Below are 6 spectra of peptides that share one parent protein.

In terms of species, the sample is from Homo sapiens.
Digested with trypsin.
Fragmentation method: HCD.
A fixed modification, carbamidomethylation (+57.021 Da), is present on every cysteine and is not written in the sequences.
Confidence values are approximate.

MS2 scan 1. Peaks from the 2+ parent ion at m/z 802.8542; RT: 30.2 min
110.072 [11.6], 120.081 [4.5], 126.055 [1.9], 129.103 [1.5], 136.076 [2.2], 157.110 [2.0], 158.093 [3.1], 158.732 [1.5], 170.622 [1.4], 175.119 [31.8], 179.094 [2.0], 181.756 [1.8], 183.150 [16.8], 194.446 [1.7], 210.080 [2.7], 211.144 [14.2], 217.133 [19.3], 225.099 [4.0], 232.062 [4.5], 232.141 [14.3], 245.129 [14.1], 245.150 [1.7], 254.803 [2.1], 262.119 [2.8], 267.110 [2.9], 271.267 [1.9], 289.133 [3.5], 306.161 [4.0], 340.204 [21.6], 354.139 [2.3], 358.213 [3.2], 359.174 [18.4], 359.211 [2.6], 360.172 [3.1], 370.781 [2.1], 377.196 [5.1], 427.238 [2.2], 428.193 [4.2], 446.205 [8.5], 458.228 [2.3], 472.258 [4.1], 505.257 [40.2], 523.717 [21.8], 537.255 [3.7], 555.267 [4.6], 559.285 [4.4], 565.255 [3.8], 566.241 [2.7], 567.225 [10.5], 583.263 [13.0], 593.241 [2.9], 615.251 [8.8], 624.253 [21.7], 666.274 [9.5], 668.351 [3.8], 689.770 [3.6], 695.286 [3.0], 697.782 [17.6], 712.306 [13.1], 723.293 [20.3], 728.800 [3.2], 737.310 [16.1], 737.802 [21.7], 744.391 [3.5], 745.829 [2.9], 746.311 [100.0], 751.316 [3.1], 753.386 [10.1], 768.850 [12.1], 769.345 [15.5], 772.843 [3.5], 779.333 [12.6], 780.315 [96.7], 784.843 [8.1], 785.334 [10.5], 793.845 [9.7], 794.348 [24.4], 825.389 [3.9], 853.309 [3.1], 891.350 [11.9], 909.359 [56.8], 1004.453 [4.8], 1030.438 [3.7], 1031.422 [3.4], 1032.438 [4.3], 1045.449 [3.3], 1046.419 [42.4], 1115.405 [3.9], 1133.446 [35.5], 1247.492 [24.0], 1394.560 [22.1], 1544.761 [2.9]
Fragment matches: 175.119 -> y1; 306.161 -> y2; 377.196 -> y3; 505.257 -> y5; 779.333 -> y8; 1247.492 -> y12; 624.253 -> y12^2+; 1394.560 -> y13; 697.782 -> y13^2+; 746.311 -> y14^2+; 211.144 -> b2; 358.213 -> b3; 157.110 -> y1-H2O; 158.093 -> y1-NH3; 289.133 -> y2-NH3; 360.172 -> y3-NH3; 891.350 -> y9-NH3; 615.251 -> y12-H2O^2+; 737.310 -> y14-H2O^2+; 737.802 -> y14-NH3^2+; 340.204 -> b3-H2O; 183.150 -> a2; 793.845 -> parent-H2O^2+; 217.133 -> internal-PF-CO; 225.099 -> internal-SH; 245.129 -> internal-PF; 267.110 -> internal-HE; 354.139 -> internal-SHE; 110.072 -> imm(H); 120.081 -> imm(F)
Suggested sequence: IPFN[Deamidated]SHEGGCGAAMR
Assignment confidence: 0.99

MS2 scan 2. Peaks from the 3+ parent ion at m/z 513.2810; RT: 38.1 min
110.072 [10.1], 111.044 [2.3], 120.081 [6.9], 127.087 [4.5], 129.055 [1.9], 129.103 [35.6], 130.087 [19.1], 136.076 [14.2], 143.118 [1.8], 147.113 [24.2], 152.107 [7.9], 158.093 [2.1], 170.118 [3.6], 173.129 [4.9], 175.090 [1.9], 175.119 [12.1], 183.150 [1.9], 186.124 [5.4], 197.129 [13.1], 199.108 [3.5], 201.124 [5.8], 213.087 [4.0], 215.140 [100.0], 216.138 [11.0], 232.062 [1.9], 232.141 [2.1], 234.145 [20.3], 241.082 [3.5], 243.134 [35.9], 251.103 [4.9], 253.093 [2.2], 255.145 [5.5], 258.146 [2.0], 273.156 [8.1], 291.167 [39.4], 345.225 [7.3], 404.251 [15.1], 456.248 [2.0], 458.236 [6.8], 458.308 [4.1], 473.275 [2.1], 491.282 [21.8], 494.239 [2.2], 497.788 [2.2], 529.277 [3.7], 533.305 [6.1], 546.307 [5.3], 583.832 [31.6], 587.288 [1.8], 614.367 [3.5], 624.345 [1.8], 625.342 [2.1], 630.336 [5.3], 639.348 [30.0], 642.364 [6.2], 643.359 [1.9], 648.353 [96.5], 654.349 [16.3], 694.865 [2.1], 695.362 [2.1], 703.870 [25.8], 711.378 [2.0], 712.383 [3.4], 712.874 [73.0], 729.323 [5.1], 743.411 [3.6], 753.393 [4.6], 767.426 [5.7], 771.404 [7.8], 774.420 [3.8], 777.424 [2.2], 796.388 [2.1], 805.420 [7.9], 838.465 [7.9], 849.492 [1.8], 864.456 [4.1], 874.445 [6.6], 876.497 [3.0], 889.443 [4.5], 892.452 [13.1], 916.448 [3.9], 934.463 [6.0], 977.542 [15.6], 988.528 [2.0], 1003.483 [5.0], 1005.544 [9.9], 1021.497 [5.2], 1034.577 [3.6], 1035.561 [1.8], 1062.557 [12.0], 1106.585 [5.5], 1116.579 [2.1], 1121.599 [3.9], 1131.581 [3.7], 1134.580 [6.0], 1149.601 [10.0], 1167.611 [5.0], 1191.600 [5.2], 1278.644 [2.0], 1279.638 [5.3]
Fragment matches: 147.113 -> y1; 234.145 -> y2; 291.167 -> y3; 404.251 -> y4; 491.282 -> y5; 654.349 -> y6; 767.426 -> y7; 838.465 -> y8; 497.788 -> y9^2+; 533.305 -> y10^2+; 583.832 -> y11^2+; 648.353 -> y12^2+; 712.874 -> y13^2+; 243.134 -> b2; 771.404 -> b7; 1134.580 -> b10; 129.103 -> y1-H2O; 130.087 -> y1-NH3; 216.138 -> y2-H2O; 273.156 -> y3-H2O; 473.275 -> y5-H2O; 977.542 -> y9-NH3; 639.348 -> y12-H2O^2+; 703.870 -> y13-H2O^2+; 753.393 -> b7-H2O; 1116.579 -> b10-H2O; 215.140 -> a2; 743.411 -> a7; 1106.585 -> a10; 173.129 -> internal-SL-CO; 201.124 -> internal-SL; 251.103 -> internal-YS; 258.146 -> internal-SLG; 458.236 -> internal-ETAR; 136.076 -> imm(Y)
Suggested sequence: LEETARALYSLGSK
Assignment confidence: 0.99

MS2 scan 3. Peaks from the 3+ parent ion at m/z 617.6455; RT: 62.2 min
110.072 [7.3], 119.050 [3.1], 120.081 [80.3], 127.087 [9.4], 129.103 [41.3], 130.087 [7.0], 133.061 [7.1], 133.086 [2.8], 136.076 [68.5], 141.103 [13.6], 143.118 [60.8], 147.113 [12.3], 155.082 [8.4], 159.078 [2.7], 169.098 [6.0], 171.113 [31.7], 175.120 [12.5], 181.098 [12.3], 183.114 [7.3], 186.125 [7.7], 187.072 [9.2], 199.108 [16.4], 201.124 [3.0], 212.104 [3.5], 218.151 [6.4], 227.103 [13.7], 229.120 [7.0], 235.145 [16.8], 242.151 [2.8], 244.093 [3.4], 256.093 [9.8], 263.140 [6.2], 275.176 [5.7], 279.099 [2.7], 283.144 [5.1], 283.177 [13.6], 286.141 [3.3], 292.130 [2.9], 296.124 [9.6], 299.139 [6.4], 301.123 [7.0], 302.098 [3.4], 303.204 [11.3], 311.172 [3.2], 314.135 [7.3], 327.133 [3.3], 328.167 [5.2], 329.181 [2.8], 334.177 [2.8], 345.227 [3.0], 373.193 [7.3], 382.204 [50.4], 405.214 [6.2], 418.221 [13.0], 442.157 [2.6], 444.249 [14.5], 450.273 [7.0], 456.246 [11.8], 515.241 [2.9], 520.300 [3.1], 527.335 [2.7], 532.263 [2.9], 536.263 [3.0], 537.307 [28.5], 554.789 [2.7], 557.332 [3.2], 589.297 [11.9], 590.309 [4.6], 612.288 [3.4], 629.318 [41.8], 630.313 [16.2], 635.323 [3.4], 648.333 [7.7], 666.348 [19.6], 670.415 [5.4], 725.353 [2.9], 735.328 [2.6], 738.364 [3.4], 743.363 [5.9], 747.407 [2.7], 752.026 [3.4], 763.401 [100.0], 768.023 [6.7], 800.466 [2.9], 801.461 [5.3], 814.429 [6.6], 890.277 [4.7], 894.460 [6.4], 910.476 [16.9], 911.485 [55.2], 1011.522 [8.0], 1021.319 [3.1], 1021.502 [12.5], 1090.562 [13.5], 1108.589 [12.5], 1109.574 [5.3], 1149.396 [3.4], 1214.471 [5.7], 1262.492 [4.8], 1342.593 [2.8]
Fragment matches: 147.113 -> y1; 303.204 -> y3; 450.273 -> y4; 537.307 -> y5; 666.348 -> y6; 763.401 -> y7; 382.204 -> y7^2+; 910.476 -> y8; 1011.522 -> y9; 554.789 -> y10^2+; 590.309 -> y11^2+; 171.113 -> b2; 456.246 -> b5; 743.363 -> b8; 129.103 -> y1-H2O; 130.087 -> y1-NH3; 648.333 -> y6-H2O; 1090.562 -> y10-H2O; 725.353 -> b8-H2O; 143.118 -> a2; 141.103 -> internal-AP-CO; 159.078 -> internal-SA; 169.098 -> internal-AP; 181.098 -> internal-PT-H2O; 187.072 -> internal-GE; 199.108 -> internal-PT; 201.124 -> internal-LD-CO; 227.103 -> internal-PE; 229.120 -> internal-LD; 286.141 -> internal-LDG; 292.130 -> internal-SFG; 296.124 -> internal-PES-H2O; 302.098 -> internal-DGE; 314.135 -> internal-PES; 120.081 -> imm(F)
Suggested sequence: GILDGESAPTFPESFGVK
Assignment confidence: 0.99

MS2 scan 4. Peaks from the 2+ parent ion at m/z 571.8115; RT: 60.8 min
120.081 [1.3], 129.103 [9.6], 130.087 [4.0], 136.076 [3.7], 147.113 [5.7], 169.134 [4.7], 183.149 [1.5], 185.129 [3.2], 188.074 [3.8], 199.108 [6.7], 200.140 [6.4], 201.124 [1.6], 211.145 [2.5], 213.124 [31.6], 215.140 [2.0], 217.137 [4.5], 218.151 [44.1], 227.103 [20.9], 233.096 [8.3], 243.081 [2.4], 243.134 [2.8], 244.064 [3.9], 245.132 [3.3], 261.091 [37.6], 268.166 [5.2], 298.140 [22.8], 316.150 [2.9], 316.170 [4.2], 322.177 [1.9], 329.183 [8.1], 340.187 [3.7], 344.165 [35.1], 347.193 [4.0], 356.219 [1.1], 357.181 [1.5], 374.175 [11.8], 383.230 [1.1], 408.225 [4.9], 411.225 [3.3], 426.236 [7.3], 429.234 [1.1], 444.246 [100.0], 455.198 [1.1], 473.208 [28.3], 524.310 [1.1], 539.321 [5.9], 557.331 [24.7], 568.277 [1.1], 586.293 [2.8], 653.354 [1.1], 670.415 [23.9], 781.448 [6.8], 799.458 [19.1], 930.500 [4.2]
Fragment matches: 147.113 -> y1; 218.151 -> y2; 347.193 -> y3; 444.246 -> y4; 557.331 -> y5; 670.415 -> y6; 799.458 -> y7; 930.500 -> y8; 213.124 -> b2; 344.165 -> b3; 473.208 -> b4; 586.293 -> b5; 129.103 -> y1-H2O; 130.087 -> y1-NH3; 200.140 -> y2-H2O; 201.124 -> y2-NH3; 329.183 -> y3-H2O; 426.236 -> y4-H2O; 539.321 -> y5-H2O; 781.448 -> y7-H2O; 455.198 -> b4-H2O; 568.277 -> b5-H2O; 185.129 -> a2; 316.170 -> a3; 183.149 -> internal-LP-CO; 199.108 -> internal-PE-CO; 211.145 -> internal-LP; 215.140 -> internal-EL-CO; 217.137 -> internal-LM-CO; 227.103 -> internal-PE; 233.096 -> internal-ME-CO; 243.081 -> internal-ME-H2O; 243.134 -> internal-EL; 245.132 -> internal-LM; 261.091 -> internal-ME; 298.140 -> internal-PEA; 322.177 -> internal-LPE-H2O; 340.187 -> internal-LPE; 356.219 -> internal-ELL; 374.175 -> internal-LME; 411.225 -> internal-LPEA
Suggested sequence: [Acetyl]-GLMELLPEAK
Assignment confidence: 0.99

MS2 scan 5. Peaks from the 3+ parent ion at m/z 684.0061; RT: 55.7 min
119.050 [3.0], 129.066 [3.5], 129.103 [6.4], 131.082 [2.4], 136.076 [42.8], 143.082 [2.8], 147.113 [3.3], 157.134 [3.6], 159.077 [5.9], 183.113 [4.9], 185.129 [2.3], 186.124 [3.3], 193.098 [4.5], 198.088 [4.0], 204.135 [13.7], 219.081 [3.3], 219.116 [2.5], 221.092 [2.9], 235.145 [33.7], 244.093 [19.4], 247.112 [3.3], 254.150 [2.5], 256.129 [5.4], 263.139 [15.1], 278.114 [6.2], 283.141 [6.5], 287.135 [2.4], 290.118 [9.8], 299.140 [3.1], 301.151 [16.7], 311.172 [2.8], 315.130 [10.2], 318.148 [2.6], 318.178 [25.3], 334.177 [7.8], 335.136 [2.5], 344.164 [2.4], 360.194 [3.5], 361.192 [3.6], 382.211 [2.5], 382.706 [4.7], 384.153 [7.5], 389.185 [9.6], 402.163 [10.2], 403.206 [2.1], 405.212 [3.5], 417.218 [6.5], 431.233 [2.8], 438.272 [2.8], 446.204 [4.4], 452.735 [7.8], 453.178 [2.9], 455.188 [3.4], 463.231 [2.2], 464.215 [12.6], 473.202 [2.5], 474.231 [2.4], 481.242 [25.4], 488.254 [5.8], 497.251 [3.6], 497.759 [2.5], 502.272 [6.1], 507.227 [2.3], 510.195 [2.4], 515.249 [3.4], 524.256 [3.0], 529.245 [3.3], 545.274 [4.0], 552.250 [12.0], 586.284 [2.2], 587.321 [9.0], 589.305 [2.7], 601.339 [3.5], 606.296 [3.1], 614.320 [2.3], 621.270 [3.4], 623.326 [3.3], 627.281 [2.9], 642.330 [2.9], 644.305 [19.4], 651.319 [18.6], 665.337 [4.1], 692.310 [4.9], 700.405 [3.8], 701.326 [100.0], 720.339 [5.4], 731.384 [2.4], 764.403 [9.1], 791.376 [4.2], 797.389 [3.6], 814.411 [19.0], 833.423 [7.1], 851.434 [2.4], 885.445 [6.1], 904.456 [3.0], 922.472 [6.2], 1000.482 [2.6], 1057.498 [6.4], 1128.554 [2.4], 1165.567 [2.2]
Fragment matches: 147.113 -> y1; 204.135 -> y2; 318.178 -> y3; 481.242 -> y4; 644.305 -> y5; 701.326 -> y6; 814.411 -> y7; 885.445 -> y8; 1000.482 -> y9; 1057.498 -> y10; 263.139 -> b2; 334.177 -> b3; 405.212 -> b4; 552.250 -> b5; 651.319 -> b6; 764.403 -> b7; 851.434 -> b8; 922.472 -> b9; 1165.567 -> b12; 129.103 -> y1-H2O; 186.124 -> y2-H2O; 301.151 -> y3-NH3; 463.231 -> y4-H2O; 464.215 -> y4-NH3; 627.281 -> y5-NH3; 797.389 -> y7-NH3; 488.254 -> b5-CH4SO; 587.321 -> b6-CH4SO; 700.405 -> b7-CH4SO; 833.423 -> b8-H2O; 904.456 -> b9-H2O; 235.145 -> a2; 524.256 -> a5; 623.326 -> a6; 129.066 -> internal-AG; 131.082 -> internal-SA-CO; 143.082 -> internal-AA; 157.134 -> internal-AL-CO; 159.077 -> internal-SA; 185.129 -> internal-AL; 193.098 -> internal-GY-CO; 219.081 -> internal-AM[Oxidation]; 219.116 -> internal-M[Oxidation]V-CO; 221.092 -> internal-GY; 244.093 -> internal-AGD; 247.112 -> internal-M[Oxidation]V; 278.114 -> internal-YN; 287.135 -> internal-SAAG; 290.118 -> internal-AAM[Oxidation]; 315.130 -> internal-AAGD; 318.148 -> internal-AM[Oxidation]V; 335.136 -> internal-YNG; 360.194 -> internal-M[Oxidation]VL; 384.153 -> internal-GYY; 389.185 -> internal-VAAM[Oxidation]; 431.233 -> internal-AM[Oxidation]VL; 136.076 -> imm(Y)
Suggested sequence: YVAAM[Oxidation]VLSAAGDALGYYNGK
Assignment confidence: 0.99

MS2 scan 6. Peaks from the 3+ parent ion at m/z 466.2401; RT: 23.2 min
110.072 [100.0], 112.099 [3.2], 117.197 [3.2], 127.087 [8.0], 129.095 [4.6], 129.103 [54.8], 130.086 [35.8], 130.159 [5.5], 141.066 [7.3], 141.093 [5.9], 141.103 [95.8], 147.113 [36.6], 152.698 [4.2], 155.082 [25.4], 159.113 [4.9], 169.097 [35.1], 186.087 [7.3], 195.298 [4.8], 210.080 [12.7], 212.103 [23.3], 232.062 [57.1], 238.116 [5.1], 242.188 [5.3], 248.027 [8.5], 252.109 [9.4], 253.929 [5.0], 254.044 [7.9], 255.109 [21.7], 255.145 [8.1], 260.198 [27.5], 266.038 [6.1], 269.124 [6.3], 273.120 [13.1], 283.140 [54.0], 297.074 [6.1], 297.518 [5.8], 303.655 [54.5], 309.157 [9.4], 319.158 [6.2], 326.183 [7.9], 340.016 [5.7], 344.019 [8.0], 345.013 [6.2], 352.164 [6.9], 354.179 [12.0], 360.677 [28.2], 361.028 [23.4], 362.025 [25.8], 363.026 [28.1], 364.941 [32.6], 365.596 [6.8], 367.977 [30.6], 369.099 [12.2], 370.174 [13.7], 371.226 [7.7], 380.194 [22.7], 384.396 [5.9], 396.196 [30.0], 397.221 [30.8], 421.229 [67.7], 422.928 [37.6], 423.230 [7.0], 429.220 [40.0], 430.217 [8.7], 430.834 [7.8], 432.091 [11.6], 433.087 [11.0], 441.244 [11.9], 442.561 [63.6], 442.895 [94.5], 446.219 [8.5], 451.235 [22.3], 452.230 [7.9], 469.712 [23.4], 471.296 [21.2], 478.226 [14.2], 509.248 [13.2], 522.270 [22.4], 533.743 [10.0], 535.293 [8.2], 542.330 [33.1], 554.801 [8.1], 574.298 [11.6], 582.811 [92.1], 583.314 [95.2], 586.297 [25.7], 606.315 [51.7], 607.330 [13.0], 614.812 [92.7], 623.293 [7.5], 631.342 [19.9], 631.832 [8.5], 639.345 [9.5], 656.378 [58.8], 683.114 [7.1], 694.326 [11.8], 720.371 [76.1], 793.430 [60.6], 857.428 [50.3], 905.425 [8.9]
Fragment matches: 147.113 -> y1; 260.198 -> y2; 535.293 -> y4; 720.371 -> y6; 857.428 -> y7; 429.220 -> y7^2+; 522.270 -> y9^2+; 586.297 -> y11^2+; 614.812 -> y12^2+; 442.561 -> y13^3+; 169.097 -> b2; 283.140 -> b4; 354.179 -> b5; 396.196 -> b9^2+; 129.103 -> y1-H2O; 130.086 -> y1-NH3; 242.188 -> y2-H2O; 371.226 -> y3-NH3; 471.296 -> y4-CH4SO; 542.330 -> y5-CH4SO; 656.378 -> y6-CH4SO; 793.430 -> y7-CH4SO; 397.221 -> y7-CH4SO^2+; 582.811 -> y12-CH4SO^2+; 141.103 -> a2; 255.145 -> a4; 326.183 -> a5; 186.087 -> internal-GGA; 212.103 -> internal-PGG; 273.120 -> internal-GGAS; 370.174 -> internal-PGGAS; 110.072 -> imm(H); 442.895 -> y13^3+ iso1; 583.314 -> y12-CH4SO^2+ iso1
Suggested sequence: APGGASVHNAM[Oxidation]QLK
Assignment confidence: 0.99

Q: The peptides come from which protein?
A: ADP-ribosylhydrolase ARH1 (ADPRH, P54922).

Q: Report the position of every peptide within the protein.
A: YVAAMVLSAAGDALGYYNGK (4-23), APGGASVHNAMQLK (98-111), IPFNSHEGGCGAAMR (120-134), GLMELLPEAK (194-203), GILDGESAPTFPESFGVK (235-252), LEETARALYSLGSK (337-350).

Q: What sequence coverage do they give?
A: Sequence coverage is 25% (91 of 357 residues).